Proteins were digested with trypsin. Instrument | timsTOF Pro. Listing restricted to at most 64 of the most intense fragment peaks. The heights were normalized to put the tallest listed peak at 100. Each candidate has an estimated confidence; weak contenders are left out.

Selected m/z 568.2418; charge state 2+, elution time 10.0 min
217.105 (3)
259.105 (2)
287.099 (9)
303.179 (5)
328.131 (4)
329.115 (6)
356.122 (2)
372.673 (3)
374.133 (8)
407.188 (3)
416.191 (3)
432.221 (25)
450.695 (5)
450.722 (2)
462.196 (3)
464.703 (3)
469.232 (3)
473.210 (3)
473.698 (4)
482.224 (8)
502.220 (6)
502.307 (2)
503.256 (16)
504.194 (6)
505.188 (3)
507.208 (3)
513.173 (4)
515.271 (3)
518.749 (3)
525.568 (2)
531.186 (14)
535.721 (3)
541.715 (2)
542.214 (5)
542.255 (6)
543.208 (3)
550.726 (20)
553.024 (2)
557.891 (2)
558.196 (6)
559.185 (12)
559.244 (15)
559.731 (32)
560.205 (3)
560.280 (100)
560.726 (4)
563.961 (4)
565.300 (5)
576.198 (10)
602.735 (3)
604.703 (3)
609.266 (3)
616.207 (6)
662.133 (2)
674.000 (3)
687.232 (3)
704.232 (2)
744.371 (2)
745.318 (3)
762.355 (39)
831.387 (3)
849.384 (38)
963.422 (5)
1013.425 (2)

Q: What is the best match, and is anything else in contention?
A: DGNSW[Oxidation]GAEQR, probability 90%

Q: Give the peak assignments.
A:
303.179 y2 +QR
432.221 y3 +E
503.256 y4 +A
560.280 y5 +G
762.355 y6 +W[Oxidation]
849.384 y7 +S
963.422 y8 +N
482.224 y8++
287.099 b3 +DGN
374.133 b4 +S
576.198 b5 +W[Oxidation]
745.318 y6-NH3
372.673 y6-H2O++
831.387 y7-H2O
416.191 y7-H2O++
473.210 y8-H2O++
473.698 y8-NH3++
502.220 y9-NH3++
356.122 b4-H2O
558.196 b5-H2O
559.185 b5-NH3
616.207 b6-NH3
687.232 b7-NH3
259.105 a3
559.244 precursor-H2O++
559.731 precursor-NH3++